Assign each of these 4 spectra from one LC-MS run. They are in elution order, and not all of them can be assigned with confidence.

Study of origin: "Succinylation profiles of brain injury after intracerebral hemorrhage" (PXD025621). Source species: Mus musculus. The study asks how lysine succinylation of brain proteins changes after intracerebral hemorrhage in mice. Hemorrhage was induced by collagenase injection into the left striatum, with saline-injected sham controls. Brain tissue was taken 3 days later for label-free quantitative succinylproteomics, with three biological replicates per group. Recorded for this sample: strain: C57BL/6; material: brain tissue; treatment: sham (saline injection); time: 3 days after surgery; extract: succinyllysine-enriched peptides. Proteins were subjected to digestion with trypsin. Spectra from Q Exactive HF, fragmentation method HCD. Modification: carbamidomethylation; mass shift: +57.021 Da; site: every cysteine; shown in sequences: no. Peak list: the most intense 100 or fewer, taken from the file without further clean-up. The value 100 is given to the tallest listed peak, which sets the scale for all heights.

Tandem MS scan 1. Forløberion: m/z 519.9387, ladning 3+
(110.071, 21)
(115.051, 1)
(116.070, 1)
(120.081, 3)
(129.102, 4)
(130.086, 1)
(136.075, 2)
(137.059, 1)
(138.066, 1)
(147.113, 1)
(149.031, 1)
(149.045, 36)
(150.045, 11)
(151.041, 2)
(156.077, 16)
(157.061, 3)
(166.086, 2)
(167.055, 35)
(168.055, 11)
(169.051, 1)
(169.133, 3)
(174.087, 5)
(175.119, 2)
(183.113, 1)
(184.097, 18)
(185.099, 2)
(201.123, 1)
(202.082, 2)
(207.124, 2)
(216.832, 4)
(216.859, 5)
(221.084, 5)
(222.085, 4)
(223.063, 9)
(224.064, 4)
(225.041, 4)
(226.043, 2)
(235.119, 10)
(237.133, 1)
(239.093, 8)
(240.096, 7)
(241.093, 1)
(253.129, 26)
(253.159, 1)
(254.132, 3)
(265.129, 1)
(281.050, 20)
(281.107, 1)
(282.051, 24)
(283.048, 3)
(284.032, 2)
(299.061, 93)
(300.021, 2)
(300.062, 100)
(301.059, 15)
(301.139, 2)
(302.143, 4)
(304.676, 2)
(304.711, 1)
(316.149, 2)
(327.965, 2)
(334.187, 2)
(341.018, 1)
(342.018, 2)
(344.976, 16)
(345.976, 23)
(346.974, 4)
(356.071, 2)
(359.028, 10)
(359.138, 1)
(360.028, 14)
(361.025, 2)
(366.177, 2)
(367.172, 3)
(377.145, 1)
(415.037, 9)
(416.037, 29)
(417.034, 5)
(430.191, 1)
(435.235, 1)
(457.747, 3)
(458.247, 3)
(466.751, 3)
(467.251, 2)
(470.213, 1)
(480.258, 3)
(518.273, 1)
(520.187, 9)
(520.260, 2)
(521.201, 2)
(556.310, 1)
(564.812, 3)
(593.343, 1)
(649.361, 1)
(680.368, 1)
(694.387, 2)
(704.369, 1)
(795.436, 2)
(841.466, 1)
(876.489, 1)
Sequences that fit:
* NSK(succ)PVHTTILNPH - possible, 40%
Peak assignments:
| m/z | ion |
|---|---|
| 156.08 | y1 |
| 253.13 | y2 |
| 367.17 | y3 |
| 480.26 | y4 |
| 593.34 | y5 |
| 694.39 | y6 |
| 795.44 | y7 |
| 466.75 | y8²⁺ |
| 564.81 | y10²⁺ |
| 202.08 | b2 |
| 430.19 | b3 |
| 138.07 | y1-H2O |
| 235.12 | y2-H2O |
| 457.75 | y8-H2O²⁺ |
| 174.09 | a2 |
| 110.07 | imm H |
| 254.13 | y2+i |
| 458.25 | y8-H2O²⁺+i |
| 467.25 | y8²⁺+i |

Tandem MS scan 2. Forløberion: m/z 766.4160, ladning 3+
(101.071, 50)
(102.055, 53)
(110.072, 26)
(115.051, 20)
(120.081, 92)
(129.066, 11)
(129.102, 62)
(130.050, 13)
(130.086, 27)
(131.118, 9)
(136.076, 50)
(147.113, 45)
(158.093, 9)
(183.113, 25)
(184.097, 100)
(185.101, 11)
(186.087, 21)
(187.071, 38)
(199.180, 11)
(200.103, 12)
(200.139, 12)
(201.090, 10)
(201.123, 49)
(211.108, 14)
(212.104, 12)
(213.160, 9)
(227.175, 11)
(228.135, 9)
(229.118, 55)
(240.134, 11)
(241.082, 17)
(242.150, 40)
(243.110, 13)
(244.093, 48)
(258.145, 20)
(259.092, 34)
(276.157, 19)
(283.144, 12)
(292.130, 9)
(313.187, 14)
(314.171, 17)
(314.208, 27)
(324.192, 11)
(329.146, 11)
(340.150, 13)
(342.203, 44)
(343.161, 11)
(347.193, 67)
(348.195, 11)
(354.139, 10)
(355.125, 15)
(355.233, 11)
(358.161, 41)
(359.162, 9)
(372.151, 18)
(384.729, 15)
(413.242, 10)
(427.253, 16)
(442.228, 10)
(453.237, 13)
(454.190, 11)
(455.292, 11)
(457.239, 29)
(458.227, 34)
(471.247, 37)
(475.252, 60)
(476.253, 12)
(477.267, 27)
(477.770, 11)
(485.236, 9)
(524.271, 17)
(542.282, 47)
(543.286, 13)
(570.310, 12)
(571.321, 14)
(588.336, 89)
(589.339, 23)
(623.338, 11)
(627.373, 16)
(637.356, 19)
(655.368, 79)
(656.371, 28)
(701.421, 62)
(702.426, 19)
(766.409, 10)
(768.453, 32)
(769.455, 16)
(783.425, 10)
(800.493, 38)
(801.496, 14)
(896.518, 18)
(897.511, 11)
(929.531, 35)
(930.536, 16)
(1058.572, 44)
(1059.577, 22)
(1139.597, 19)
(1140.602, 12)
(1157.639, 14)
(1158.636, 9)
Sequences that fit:
* K(succ)LEALLQGGEVEEVILQAEK with an M+1 precursor - probable, 90%
Modified residues: succinylation on K1
Molecular formula: C101H170N24O36
Peak assignments:
| m/z | ion |
|---|---|
| 147.11 | y1 |
| 276.16 | y2 |
| 347.19 | y3 |
| 475.25 | y4 |
| 588.34 | y5 |
| 701.42 | y6 |
| 800.49 | y7 |
| 929.53 | y8 |
| 1058.57 | y9 |
| 1157.64 | y10 |
| 342.20 | b2 |
| 471.25 | b3 |
| 542.28 | b4 |
| 655.37 | b5 |
| 768.45 | b6 |
| 384.73 | b6²⁺ |
| 896.52 | b7 |
| 477.27 | b8²⁺ |
| 1139.60 | b10 |
| 129.10 | y1-H2O |
| 130.09 | y1-NH3 |
| 258.15 | y2-H2O |
| 457.24 | y4-H2O |
| 458.23 | y4-NH3 |
| 324.19 | b2-H2O |
| 453.24 | b3-H2O |
| 524.27 | b4-H2O |
| 637.36 | b5-H2O |
| 201.12 | a1 |
| 314.21 | a2 |
| 627.37 | a5 |
| 115.05 | internal-GG |
| 158.09 | internal-QG-CO |
| 186.09 | internal-QG |
| 187.07 | internal-GE |
| 199.18 | internal-LL-CO |
| 200.10 | internal-QA |
| 211.11 | internal-EV-H2O |
| 213.16 | internal-VI |
| 227.18 | internal-LL |
| 229.12 | internal-EV |
| 241.08 | internal-EE-H2O |
| 242.15 | internal-LQ |
| 243.11 | internal-QGG |
| 244.09 | internal-GGE |
| 259.09 | internal-EE |
| 313.19 | internal-LQA |
| 314.17 | internal-LEA |
| 329.15 | internal-QAE |
| 340.15 | internal-EVE-H2O |
| 343.16 | internal-GGEV |
| 355.23 | internal-LLQ |
| 358.16 | internal-EVE |
| 372.15 | internal-QGGE |
| 427.25 | internal-LEAL |
| 442.23 | internal-LQAE |
| 101.07 | imm Q |
| 102.06 | imm E |
| 348.20 | y3+i |
| 359.16 | internal-EVE+i |
| 476.25 | y4+i |
| 477.77 | b8²⁺+i |
| 543.29 | b4+i |
| 589.34 | y5+i |
| 656.37 | b5+i |
| 702.43 | y6+i |
| 769.46 | b6+i |
| 801.50 | y7+i |
| 930.54 | y8+i |
| 1059.58 | y9+i |
| 1140.60 | b10+i |
| 1158.64 | y10+i |

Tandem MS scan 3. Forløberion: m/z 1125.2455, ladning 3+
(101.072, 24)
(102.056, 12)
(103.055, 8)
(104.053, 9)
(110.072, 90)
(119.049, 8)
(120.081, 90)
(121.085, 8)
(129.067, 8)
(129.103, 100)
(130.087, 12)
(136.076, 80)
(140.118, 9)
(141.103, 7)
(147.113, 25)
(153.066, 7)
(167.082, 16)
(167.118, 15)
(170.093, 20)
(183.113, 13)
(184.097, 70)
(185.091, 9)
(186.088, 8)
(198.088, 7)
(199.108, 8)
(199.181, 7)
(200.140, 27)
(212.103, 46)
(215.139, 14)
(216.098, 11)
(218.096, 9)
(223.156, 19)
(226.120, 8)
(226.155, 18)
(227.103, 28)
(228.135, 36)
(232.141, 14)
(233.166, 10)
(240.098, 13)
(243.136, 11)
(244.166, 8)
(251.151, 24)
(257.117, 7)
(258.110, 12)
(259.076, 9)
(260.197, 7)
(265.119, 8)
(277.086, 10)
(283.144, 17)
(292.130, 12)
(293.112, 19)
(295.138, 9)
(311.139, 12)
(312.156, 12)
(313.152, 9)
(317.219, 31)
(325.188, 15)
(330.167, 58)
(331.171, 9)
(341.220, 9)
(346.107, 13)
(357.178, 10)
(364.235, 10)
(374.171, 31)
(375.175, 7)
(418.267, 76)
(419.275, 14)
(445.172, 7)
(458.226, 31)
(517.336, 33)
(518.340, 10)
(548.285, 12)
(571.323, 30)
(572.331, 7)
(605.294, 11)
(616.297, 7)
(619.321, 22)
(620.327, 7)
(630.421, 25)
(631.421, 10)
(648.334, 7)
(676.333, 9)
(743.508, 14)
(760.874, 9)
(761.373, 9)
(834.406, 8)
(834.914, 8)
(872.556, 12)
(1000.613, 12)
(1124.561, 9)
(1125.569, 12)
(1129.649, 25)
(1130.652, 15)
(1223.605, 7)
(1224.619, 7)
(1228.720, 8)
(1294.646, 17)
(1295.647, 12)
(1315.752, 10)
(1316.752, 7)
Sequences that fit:
* TK(succ)QFAPIHAEAPEFIEM(ox)SVEQEILVTGIK with an M+2 precursor - probable, 90%
Modified residues: succinylation on K2 and oxidation on M17
Molecular formula: C152H239N35O49S
Peak assignments:
| m/z | ion |
|---|---|
| 147.11 | y1 |
| 260.20 | y2 |
| 317.22 | y3 |
| 418.27 | y4 |
| 517.34 | y5 |
| 630.42 | y6 |
| 743.51 | y7 |
| 1000.61 | y9 |
| 1129.65 | y10 |
| 1228.72 | y11 |
| 1315.75 | y12 |
| 330.17 | b2 |
| 458.23 | b3 |
| 605.29 | b4 |
| 676.33 | b5 |
| 1223.61 | b10 |
| 1294.65 | b11 |
| 760.87 | b13²⁺ |
| 834.41 | b14²⁺ |
| 129.10 | y1-H2O |
| 130.09 | y1-NH3 |
| 312.16 | b2-H2O |
| 648.33 | a5 |
| 357.18 | internal-VEQ |
| 374.17 | internal-PEF |
| 548.29 | internal-PIHAE |
| 616.30 | internal-PEFIE |
| 619.32 | internal-PIHAEA |
| 101.07 | imm Q |
| 102.06 | imm E |
| 104.05 | imm M |
| 110.07 | imm H |
| 120.08 | imm F |
| 121.09 | imm F+i |
| 331.17 | b2+i |
| 375.18 | internal-PEF+i |
| 518.34 | y5+i |
| 620.33 | internal-PIHAEA+i |
| 631.42 | y6+i |
| 761.37 | b13²⁺+i |
| 834.91 | b14²⁺+i |
| 1130.65 | y10+i |
| 1224.62 | b10+i |
| 1295.65 | b11+i |
| 1316.75 | y12+i |

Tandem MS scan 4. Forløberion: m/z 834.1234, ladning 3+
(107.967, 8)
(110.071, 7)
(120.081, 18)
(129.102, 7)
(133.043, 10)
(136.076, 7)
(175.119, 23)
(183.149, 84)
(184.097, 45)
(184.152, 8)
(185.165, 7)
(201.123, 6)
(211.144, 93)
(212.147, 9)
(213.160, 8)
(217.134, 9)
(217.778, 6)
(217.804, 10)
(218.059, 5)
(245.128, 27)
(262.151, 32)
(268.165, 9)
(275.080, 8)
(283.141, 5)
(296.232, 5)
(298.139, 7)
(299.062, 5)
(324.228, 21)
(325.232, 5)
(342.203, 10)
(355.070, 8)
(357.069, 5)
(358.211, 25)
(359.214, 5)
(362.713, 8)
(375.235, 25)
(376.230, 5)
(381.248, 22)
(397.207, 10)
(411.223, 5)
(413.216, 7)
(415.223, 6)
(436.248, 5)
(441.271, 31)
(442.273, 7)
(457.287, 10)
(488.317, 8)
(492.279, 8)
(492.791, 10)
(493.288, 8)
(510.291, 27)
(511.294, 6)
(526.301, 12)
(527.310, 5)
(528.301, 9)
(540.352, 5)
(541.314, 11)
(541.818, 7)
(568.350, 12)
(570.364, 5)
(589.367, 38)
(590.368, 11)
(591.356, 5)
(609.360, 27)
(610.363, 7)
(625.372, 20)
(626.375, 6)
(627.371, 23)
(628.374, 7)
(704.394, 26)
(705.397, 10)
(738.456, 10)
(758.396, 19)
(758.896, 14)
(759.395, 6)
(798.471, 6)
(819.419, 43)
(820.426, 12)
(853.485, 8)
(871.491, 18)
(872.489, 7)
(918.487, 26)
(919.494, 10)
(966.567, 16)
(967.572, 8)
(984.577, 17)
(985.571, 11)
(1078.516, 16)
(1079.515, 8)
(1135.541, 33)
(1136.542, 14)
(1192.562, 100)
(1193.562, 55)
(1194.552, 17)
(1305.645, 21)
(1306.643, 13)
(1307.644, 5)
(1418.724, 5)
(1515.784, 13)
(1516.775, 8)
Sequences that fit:
* VLK(succ)SVPFLPLLGGCVDDTILSR with an M+1 precursor - probable, 90%
Modified residues: succinylation on K3
Molecular formula: C113H187N27O34S
Peak assignments:
| m/z | ion |
|---|---|
| 175.12 | y1 |
| 262.15 | y2 |
| 375.24 | y3 |
| 488.32 | y4 |
| 589.37 | y5 |
| 704.39 | y6 |
| 819.42 | y7 |
| 918.49 | y8 |
| 1078.52 | y9 |
| 1135.54 | y10 |
| 1192.56 | y11 |
| 1305.65 | y12 |
| 1418.72 | y13 |
| 1515.78 | y14 |
| 758.40 | y14²⁺ |
| 213.16 | b2 |
| 441.27 | b3 |
| 528.30 | b4 |
| 627.37 | b5 |
| 362.71 | b6²⁺ |
| 871.49 | b7 |
| 436.25 | b7²⁺ |
| 984.58 | b8 |
| 492.79 | b8²⁺ |
| 541.31 | b9²⁺ |
| 358.21 | y3-NH3 |
| 510.29 | b4-H2O |
| 609.36 | b5-H2O |
| 853.49 | b7-H2O |
| 966.57 | b8-H2O |
| 185.17 | a2 |
| 183.15 | internal-LP-CO |
| 201.12 | internal-LS |
| 211.14 | internal-LP |
| 217.13 | internal-PF-CO |
| 218.06 | internal-GC |
| 245.13 | internal-PF |
| 275.08 | internal-GGC |
| 324.23 | internal-LPL |
| 342.20 | internal-LK(succ) |
| 381.25 | internal-PLLG |
| 568.35 | internal-PFLPL |
| 120.08 | imm F |
| 133.04 | imm C(cam) |
| 184.15 | internal-LP-CO+i |
| 212.15 | internal-LP+i |
| 325.23 | internal-LPL+i |
| 359.21 | y3-NH3+i |
| 442.27 | b3+i |
| 493.29 | b8²⁺+i |
| 511.29 | b4-H2O+i |
| 541.82 | b9²⁺+i |
| 590.37 | y5+i |
| 610.36 | b5-H2O+i |
| 628.37 | b5+i |
| 705.40 | y6+i |
| 758.90 | y14²⁺+i |
| 759.40 | y14²⁺+2i |
| 820.43 | y7+i |
| 872.49 | b7+i |
| 919.49 | y8+i |
| 967.57 | b8-H2O+i |
| 1079.52 | y9+i |
| 1136.54 | y10+i |
| 1193.56 | y11+i |
| 1306.64 | y12+i |
| 1307.64 | y12+2i |
| 1516.78 | y14+i |